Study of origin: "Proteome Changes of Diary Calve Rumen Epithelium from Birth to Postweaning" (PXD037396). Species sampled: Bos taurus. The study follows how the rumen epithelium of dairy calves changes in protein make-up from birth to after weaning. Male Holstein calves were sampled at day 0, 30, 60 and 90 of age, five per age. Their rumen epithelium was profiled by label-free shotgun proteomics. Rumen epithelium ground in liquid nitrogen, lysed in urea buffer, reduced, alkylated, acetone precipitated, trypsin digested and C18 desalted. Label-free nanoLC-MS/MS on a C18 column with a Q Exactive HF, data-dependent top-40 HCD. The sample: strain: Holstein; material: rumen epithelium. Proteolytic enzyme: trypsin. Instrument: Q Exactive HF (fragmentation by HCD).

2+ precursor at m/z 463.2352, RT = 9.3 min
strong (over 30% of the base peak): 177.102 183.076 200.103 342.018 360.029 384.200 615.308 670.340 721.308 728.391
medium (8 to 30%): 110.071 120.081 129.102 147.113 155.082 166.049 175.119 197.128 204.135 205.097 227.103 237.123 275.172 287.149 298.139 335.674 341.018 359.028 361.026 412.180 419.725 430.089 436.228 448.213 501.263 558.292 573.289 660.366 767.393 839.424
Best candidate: TGPPHNFR 99%
Molecular formula: C41H60N14O11; Calculated mass: 924.4566 Da; Explained intensity: 23%; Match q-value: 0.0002; Order not fixed by the main ion series: T1-G2, N6-F7
Peak annotations: 110.071 = H immonium; 120.081 = F immonium; 175.119 = y1; 287.149 = y4++; 335.674 = y5++; 384.200 = y6++; 436.228 = y3; 573.289 = y4; 670.340 = y5; 767.393 = y6